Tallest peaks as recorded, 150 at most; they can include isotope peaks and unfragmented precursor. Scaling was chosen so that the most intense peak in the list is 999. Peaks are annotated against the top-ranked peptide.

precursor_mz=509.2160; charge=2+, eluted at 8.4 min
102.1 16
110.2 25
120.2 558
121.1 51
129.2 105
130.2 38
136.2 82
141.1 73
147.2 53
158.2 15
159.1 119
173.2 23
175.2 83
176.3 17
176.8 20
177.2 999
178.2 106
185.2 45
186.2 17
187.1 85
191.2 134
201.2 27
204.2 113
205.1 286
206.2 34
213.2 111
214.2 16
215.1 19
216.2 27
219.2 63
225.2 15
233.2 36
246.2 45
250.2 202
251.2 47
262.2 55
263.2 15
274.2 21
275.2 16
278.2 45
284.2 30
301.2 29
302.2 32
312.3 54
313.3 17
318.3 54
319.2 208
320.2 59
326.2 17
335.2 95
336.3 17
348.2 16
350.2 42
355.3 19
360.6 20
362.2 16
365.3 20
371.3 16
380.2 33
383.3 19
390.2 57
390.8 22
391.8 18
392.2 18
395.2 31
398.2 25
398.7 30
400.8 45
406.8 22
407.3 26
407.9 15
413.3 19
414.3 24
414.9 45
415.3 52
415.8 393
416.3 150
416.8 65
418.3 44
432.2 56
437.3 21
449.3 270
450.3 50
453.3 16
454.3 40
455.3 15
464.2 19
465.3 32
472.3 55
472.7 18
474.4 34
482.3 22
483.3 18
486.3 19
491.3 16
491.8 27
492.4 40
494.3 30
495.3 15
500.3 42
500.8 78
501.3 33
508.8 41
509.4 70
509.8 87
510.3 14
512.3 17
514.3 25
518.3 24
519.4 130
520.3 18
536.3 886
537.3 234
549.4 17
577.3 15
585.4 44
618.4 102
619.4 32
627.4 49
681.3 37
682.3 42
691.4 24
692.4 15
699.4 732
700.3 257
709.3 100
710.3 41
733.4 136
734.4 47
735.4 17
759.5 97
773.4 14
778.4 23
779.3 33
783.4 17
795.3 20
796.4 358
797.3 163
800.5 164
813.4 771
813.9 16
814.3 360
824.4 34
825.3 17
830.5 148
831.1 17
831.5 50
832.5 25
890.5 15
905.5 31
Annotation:
y(1) +R: 175.2
y(2) +C(cam): 335.2
y(3) +N: 449.3
y(4) +S: 536.3
y(5) +Y: 699.4
y(6) +N: 813.4
b(2) +GF: 205.1
b(3) +N: 319.2
b(4) +Y: 482.3
y(3)-NH3: 432.2
y(4)-H2O: 518.3
y(4)-NH3: 519.4
y(5)-NH3: 682.3
y(6)-NH3: 796.4
b(2)-H2O: 187.1
b(3)-H2O: 301.2
b(3)-NH3: 302.2
b(4)-NH3: 465.3
a(2): 177.2
immonium F: 120.2
immonium Y: 136.2
y(3) iso1: 450.3
y(4)-NH3 iso1: 520.3
y(4) iso1: 537.3
y(5) iso1: 700.3
y(6)-NH3 iso1: 797.3
Peptide: GFNYSNC(cam)R (very high, 99%)
Modified residues: carbamidomethylation on C7; Chemical formula: C42H60N14O14S; Monoisotopic mass: 1016.4134 Da; Precursor mass error: +4.0 ppm; Bond coverage: 6 of 7; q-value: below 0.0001; Protein: Uncharacterized protein (Nmar_0478, A9A188); Measured neutral mass: 1016.417 Da; Order not shown by the fragments: G1-F2

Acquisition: Organism of origin: Nitrosopumilus maritimus SCM1. Experimental condition: strain: SCM1; material: whole cells; medium: trace metal clean medium with 1 mM ammonia. Digest: trypsin. The data come from Orbitrap Fusion. Fragments were measured at unit resolution, so match them within 0.5 m/z.